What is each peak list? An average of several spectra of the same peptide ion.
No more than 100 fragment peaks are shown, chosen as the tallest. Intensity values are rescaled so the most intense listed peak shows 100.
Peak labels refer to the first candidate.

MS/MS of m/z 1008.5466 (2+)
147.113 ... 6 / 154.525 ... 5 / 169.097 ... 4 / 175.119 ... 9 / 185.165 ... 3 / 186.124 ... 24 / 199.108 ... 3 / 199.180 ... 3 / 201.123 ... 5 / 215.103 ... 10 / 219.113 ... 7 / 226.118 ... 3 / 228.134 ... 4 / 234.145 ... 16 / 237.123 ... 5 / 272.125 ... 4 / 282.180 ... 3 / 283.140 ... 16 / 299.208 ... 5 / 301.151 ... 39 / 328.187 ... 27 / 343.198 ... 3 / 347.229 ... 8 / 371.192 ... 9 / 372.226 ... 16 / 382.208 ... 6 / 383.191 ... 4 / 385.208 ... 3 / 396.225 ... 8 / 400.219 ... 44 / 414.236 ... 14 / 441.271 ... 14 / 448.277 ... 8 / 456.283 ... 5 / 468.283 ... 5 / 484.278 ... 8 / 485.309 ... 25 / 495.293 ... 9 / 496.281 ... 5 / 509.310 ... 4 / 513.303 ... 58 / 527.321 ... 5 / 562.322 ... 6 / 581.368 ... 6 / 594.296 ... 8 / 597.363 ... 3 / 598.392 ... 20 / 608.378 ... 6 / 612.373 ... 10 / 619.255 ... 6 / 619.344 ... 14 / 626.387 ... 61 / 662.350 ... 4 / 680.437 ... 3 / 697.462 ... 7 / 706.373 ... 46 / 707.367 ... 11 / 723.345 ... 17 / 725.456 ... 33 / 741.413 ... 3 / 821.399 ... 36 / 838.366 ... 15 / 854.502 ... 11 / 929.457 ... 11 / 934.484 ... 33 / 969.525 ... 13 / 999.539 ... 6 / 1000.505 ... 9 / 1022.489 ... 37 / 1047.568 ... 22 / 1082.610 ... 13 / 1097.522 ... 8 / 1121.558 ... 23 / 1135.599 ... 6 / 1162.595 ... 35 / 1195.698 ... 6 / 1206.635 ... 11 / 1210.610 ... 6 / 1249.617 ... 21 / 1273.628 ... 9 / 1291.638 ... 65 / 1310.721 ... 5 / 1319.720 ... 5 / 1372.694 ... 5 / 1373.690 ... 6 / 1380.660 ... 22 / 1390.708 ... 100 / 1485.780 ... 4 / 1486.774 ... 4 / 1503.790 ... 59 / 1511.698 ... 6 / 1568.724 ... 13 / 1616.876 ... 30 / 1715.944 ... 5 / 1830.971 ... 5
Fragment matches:
y_1 +K: 147.113
y_2 +S: 234.145
y_3 +L: 347.229
y_4 +T: 448.277
y_5 +N: 562.322
y_6 +G: 619.344
y_7 +S: 706.373
y_8 +D: 821.399
y_9 +I: 934.484
y_10 +I: 1047.568
y_11 +D: 1162.595
y_12 +E: 1291.638
y_13 +V: 1390.708
y_14 +I: 1503.790
y_15 +L: 1616.876
y_16 +V: 1715.944
y_17 +D: 1830.971
b_2 +GK: 186.124
b_3 +D: 301.151
b_4 +V: 400.219
b_5 +L: 513.303
b_6 +I: 626.387
b_7 +V: 725.456
b_8 +E: 854.502
b_9 +D: 969.525
b_10 +I: 1082.610
b_11 +I: 1195.698
b_12 +D: 1310.721
y_12-H2O: 1273.628
y_13-H2O: 1372.694
y_13-NH3: 1373.690
y_14-H2O: 1485.780
y_14-NH3: 1486.774
b_2-NH3: 169.097
b_3-H2O: 283.140
b_4-H2O: 382.208
b_4-NH3: 383.191
b_5-H2O: 495.293
b_5-NH3: 496.281
b_6-H2O: 608.378
a_4: 372.226
a_5: 485.309
a_6: 598.392
a_7: 697.462
precursor-H2O 2+: 999.539
LS internal: 201.123
DV internal: 215.103
DVL internal: 328.187
KDV internal: 343.198
DVLI internal: 441.271
KDVL internal: 456.283
y_7 M+1: 707.367
Hits:
- GKDVLIVEDIIDSGNTLSK | high
Mods: none
Chemical formula: C87H150N22O32
Theoretical neutral mass: 2015.0787 Da
Backbone bonds with an ion: 17 of 18
Protein match: Hypoxanthine phosphoribosyltransferase (hpt, P0A9M2)
Taxon: Escherichia coli
Residues whose order the peaks leave open: G1-K2

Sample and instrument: The analysed material came from Escherichia coli. MS2 fragmentation method: HCD.